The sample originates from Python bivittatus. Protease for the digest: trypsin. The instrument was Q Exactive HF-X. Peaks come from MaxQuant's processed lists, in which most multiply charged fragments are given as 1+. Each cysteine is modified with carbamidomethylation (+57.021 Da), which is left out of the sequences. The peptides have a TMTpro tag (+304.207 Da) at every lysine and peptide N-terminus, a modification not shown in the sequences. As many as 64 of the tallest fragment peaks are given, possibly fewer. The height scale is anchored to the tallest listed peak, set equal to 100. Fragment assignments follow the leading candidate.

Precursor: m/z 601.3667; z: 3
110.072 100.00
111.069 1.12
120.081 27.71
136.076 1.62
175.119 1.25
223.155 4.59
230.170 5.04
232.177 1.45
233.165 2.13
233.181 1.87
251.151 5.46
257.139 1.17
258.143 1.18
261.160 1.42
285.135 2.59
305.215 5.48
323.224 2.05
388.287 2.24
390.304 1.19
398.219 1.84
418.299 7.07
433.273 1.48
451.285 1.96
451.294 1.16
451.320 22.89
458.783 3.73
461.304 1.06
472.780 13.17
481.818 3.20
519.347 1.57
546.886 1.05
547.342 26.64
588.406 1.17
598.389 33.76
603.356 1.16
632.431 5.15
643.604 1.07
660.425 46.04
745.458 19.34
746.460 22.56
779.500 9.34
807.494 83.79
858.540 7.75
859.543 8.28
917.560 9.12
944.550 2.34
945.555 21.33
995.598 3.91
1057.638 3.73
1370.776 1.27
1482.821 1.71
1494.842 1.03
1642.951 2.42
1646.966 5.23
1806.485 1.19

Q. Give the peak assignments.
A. {"imm H": 110.072, "imm F": 120.081, "internal HL-CO": 223.155, "internal IF-CO": 233.165, "internal HL": 251.151, "internal FH-CO": 257.139, "internal IF": 261.160, "internal FH": 285.135, "intact tag": 305.215, "a1": 390.304, "internal IFH": 398.219, "b1": 418.299, "y1": 451.320, "b5++": 472.780, "a2": 519.347, "b2": 547.342, "y2": 598.389, "a3": 632.431, "b3": 660.425, "y3": 745.458, "a4": 779.500, "b4": 807.494, "y4": 858.540, "y4 13C": 859.543, "b5": 944.550, "y5": 995.598, "b6": 1057.638}

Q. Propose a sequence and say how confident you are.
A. LEIFHLFFK (99%)